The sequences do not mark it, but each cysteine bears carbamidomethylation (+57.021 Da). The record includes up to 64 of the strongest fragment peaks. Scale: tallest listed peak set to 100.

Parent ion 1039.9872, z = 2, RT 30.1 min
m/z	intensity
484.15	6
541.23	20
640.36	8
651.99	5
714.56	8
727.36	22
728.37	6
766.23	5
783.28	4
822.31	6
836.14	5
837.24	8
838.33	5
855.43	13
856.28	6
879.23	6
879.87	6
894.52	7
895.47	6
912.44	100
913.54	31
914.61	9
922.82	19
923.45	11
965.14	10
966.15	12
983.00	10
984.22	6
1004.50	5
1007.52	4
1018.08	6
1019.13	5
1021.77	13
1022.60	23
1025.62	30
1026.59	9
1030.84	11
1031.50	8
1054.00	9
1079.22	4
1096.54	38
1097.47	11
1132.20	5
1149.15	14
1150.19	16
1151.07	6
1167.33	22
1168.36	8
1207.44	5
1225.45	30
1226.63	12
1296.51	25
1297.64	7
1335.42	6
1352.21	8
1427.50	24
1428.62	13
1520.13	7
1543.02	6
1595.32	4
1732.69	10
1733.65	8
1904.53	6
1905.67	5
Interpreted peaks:
* 484.15 = y4
* 541.23 = y5 +G
* 640.36 = y6 +V
* 727.36 = y7 +S
* 855.43 = y8 +Q
* 912.44 = y9 +G
* 1025.62 = y10 +I
* 1096.54 = y11 +A
* 1225.45 = y12 +E
* 1296.51 = y13 +A
* 1427.50 = y14 +M
* 714.56 = y14(2+)
* 822.31 = y16(2+) +TD
* 922.82 = y18(2+) +SN
* 1004.50 = y19(2+) +Y
* 783.28 = b7
* 1167.33 = b11
* 1732.69 = b17
* 894.52 = y9-H2O
* 1007.52 = y10-H2O
* 766.23 = b7-NH3
* 836.14 = b8-H2O
* 837.24 = b8-NH3
* 965.14 = b9-H2O
* 966.15 = b9-NH3
* 1335.42 = b13-NH3
* 1030.84 = precursor-H2O(2+)
* 728.37 = y7 iso1
* 856.28 = y8 iso1
* 913.54 = y9 iso1
* 1026.59 = y10 iso1
* 1097.47 = y11 iso1
* 1168.36 = b11 iso1
* 1226.63 = y12 iso1
* 1297.64 = y13 iso1
* 1428.62 = y14 iso1
* 1733.65 = b17 iso1
Suggested sequence: AYSNTDMAEAIGQSVGHTAR
Confidence: 99%
Other possibilities: none in contention
Mods: none; Calculated monoisotopic mass: 2077.9487 Da; Backbone bonds with an ion: 15 of 19; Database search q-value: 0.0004

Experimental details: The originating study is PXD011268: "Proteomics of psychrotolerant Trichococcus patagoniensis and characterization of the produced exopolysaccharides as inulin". The specimen is from Trichococcus patagoniensis. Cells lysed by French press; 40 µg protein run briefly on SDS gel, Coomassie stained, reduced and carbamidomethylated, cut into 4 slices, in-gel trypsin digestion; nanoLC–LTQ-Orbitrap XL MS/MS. Experimental condition: strain: DSM 18806T; material: cells; treatment: growth at 30 °C; extract: French press lysate, in-gel tryptic digest; fraction: gel slice b. The protein sample was treated with trypsin for digestion. How were the ions fragmented? By CID. Low-resolution MS/MS; allow 0.5 m/z on fragment masses.